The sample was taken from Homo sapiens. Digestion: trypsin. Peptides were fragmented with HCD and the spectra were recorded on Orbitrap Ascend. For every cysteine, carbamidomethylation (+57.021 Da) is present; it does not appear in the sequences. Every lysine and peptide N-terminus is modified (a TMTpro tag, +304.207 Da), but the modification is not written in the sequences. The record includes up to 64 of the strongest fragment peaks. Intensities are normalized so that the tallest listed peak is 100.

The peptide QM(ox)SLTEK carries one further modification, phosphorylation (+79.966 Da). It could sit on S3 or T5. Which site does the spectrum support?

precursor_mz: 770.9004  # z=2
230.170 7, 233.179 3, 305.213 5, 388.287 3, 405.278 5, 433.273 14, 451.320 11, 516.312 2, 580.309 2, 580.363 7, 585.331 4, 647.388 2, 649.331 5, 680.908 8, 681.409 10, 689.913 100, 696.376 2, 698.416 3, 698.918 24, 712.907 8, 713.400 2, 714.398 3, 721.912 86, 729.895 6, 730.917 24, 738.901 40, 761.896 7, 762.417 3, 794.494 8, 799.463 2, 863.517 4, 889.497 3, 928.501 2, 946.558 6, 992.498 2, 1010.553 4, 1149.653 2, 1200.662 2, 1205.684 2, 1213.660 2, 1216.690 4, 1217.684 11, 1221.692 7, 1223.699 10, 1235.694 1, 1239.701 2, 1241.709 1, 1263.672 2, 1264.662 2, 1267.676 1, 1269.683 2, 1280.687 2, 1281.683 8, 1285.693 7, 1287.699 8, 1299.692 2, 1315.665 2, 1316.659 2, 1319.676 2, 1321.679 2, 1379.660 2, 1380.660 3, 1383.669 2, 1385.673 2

Modification at S3 explains y3 at 681.409 and y4 at 794.494; modification at T5 does not. QM(ox)S(ph)LTEK, with S3 as the site.

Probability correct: 99%
Peak assignments: 305.21 whole tag; 405.28 a1; 433.27 b1; 451.32 y1; 516.31 b2-64; 580.31 b2; 580.36 y2; 649.33 b3-98; 681.41 y3; 721.91 precursor-98^2; 738.90 precursor-64^2; 761.90 precursor-18^2; 762.42 b4-98; 794.49 y4; 863.52 y5-98; 992.50 b6-98; 1010.55 y6-98